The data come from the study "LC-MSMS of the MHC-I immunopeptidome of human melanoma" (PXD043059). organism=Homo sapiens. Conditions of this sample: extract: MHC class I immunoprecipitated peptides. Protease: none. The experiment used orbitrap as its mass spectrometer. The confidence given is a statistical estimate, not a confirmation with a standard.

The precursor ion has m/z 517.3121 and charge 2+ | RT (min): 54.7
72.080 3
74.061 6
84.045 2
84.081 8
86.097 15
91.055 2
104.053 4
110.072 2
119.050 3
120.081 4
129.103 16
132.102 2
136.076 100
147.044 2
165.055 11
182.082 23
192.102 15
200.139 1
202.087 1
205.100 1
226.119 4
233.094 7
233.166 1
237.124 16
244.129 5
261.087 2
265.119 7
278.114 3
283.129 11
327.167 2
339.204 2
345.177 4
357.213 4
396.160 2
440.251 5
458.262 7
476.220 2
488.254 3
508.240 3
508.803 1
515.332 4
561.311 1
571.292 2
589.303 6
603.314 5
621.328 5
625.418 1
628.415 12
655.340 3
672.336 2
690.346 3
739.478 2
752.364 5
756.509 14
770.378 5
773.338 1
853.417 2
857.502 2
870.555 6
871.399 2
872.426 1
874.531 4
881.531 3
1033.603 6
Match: YNKLRNLL, 99%
Mods: none; Molecular formula: C47H80N14O12; Error: +1.6 ppm; Intensity explained: 41%; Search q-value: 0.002; Taxon: Homo sapiens; Order not fixed by the main ion series: R5-L7
Fragment ions: 132.102 y1; 515.332 y4; 628.415 y5; 756.509 y6; 870.555 y7; 278.114 b2; 739.478 y6-NH3; 261.087 b2-NH3; 508.803 parent-NH3²⁺; 84.081 imm(K-NH3); 86.097 imm(L/I); 136.076 imm(Y)
Probably mixed in: YTDKIMTY [z=2] - 182.082 y1; 265.119 b2; 283.129 y2; 508.240 b4; 621.328 b5; 752.364 b6; 770.378 y6; 853.417 b7